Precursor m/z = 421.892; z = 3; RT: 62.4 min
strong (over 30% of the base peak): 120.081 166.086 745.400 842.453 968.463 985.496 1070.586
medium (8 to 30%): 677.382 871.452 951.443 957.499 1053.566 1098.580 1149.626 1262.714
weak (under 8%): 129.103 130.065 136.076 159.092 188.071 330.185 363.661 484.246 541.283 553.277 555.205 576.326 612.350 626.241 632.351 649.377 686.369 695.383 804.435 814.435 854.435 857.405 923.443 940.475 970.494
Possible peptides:
1. KSRWQQGNIF, 0.99
Calculated monoisotopic mass: 1262.6520 Da | Intensity explained: 59% | Cleavages seen: 5 of 9 | Source protein: Immunoglobulin heavy constant gamma 3 (IGHG3, P01860) | Protein positions: 344-353 | Residues the ladder does not order: K1-Q5
Interpreted peaks:
120.08 immonium F
159.09 immonium W
166.09 y1
484.25 b8-18(2+)
541.28 b4-17
686.37 b5
814.44 b6
854.44 b7-17
871.45 b7
957.50 a8
968.46 b8-17
985.50 b8
1070.59 a9
1098.58 b9

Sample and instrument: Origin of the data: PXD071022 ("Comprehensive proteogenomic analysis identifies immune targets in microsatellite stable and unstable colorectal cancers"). The sample was prepared from Homo sapiens. Sample conditions: material: primary tumor tissue (colon); clinical group: colorectal adenocarcinoma; extract: HLA class I peptides (W6/32 immunoprecipitation). Which protease was used? None; the peptides were measured undigested. These spectra were measured on Orbitrap Ascend.